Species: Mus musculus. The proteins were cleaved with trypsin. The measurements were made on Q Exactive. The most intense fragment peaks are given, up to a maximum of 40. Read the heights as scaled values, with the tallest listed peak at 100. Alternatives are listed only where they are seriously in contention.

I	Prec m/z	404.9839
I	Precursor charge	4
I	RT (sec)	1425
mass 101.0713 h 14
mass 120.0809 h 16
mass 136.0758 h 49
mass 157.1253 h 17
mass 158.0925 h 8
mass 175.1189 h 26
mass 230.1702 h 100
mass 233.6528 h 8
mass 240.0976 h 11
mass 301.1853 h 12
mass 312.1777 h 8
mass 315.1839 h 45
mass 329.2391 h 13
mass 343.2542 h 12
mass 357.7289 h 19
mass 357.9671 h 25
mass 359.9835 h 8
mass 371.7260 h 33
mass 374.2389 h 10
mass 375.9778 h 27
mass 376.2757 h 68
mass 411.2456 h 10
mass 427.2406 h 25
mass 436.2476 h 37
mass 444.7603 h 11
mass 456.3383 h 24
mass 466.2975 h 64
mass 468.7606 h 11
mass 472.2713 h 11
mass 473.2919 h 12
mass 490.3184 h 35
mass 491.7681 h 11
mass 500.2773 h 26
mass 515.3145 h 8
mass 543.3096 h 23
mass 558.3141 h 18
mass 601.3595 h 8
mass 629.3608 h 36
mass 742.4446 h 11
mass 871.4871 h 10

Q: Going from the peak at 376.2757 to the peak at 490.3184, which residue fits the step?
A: Observed 114.0427, residue mass 114.0429, matched to asparagine (N).

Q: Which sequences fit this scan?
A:
1) [+229.1629]-VHYLEQQNK[+229.1629] 0.99

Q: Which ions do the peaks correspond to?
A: 101.0713: Imm-Q, 136.0758: Imm-Y, 230.1702: cleaved tag, 233.6528: b2²⁺, 315.1839: b3²⁺, 329.2391: b1, 371.7260: b4²⁺, 376.2757: y1, 427.2406: b5-H2O²⁺, 436.2476: b5²⁺, 466.2975: b2, 473.2919: y2-NH3, 490.3184: y2, 491.7681: b6-NH3²⁺, 500.2773: b6²⁺, 629.3608: b3, 742.4446: b4, 871.4871: b5